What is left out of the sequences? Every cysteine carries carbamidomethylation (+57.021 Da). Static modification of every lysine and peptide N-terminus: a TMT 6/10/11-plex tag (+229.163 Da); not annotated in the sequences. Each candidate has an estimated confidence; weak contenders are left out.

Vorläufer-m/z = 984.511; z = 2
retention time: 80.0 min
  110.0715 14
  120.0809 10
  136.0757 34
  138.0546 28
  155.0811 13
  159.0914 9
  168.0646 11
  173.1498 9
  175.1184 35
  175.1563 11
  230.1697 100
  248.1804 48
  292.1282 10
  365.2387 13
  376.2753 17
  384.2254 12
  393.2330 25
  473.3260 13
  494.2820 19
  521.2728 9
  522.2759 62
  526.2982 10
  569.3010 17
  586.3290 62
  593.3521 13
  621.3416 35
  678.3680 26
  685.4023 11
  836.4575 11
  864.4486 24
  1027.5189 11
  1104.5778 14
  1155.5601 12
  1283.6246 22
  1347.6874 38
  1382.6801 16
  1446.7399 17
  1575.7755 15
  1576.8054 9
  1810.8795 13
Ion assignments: nothing assigned
Proposed sequence: not identified

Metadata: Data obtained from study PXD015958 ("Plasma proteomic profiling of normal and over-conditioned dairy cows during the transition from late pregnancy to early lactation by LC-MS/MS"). The biological material was derived from Bos taurus. Recorded for this sample: strain: Holstein; material: blood plasma. The enzyme used for digestion was trypsin. Acquisition instrument: Q Exactive Plus.